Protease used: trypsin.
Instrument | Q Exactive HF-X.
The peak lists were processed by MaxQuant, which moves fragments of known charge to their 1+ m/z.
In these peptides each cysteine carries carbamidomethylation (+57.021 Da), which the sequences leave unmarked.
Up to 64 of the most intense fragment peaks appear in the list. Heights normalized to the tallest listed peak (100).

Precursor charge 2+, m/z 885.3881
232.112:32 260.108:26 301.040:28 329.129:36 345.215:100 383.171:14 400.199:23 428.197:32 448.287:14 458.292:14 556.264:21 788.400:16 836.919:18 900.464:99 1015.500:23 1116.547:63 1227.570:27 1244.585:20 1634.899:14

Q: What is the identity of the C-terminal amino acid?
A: Lysine, written K.

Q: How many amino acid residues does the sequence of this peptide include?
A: Its length is 15 residues.

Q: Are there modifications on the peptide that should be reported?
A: Yes, this peptide carries phosphorylation on S3.

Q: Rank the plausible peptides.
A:
1. CVS[Phospho]VQTDPTDEIPTK | 0.99

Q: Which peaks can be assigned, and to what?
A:
  345.215 y3
  900.464 y8
  1015.500 y9
  1116.547 y10
  260.108 b2
  1227.570 y11-NH3
  329.129 b3-H3PO4
  428.197 b4-H3PO4
  556.264 b5-H3PO4
  232.112 a2

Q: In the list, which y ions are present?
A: y3, y8, y9 and y10.

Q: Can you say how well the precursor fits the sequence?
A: That is an error of +1.5 ppm, since the calculated m/z is 885.3868.

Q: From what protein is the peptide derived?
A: Protein SON (SON, P18583), residues 92 to 106.